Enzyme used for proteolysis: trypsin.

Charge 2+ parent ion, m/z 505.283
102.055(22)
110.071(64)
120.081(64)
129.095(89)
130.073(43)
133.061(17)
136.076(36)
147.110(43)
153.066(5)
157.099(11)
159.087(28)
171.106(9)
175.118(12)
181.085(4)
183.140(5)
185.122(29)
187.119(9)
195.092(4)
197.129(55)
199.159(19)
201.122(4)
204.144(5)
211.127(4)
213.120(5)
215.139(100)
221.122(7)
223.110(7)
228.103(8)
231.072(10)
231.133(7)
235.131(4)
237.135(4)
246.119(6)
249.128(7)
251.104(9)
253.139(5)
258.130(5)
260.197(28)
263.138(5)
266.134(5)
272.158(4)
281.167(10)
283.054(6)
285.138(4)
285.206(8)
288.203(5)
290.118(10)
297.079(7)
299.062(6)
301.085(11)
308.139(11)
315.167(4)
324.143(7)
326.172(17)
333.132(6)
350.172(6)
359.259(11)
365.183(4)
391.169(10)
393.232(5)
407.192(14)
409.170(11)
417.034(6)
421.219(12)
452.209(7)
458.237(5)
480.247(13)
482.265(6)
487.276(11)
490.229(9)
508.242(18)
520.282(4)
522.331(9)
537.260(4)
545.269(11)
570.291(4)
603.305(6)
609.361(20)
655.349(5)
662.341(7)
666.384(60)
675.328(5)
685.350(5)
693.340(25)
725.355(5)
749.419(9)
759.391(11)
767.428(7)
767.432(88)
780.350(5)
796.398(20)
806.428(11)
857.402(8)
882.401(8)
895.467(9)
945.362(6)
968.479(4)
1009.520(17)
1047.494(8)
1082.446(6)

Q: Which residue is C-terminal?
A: K, that is, lysine.

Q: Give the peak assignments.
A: 215.139 = a2 | 666.384 = y6 | 147.110 = y1 | 136.076 = imm(Y) | 260.197 = y2 | 102.055 = a1 | 609.361 = y5 | 326.172 = b3-18 | 407.192 = int(GSYV) | 409.170 = int(TGSY) | 359.259 = y3 | 749.419 = y7-18 | 522.331 = y4 | 767.428 = y7 | 350.172 = int(SYV) | 272.158 = int(ITG)

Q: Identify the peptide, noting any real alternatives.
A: EITGSYVIK
Confidence: very high, 99%
Lower-ranked matches: none found

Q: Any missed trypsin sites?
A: Missed cleavages: none.

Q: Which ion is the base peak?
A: The ion a2 gives the peak at m/z 215.139; it corresponds to the first 2 residues (EI), charge 1+, minus CO.

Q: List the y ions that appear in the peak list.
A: y1, y2, y3, y4, y5, y6 and y7.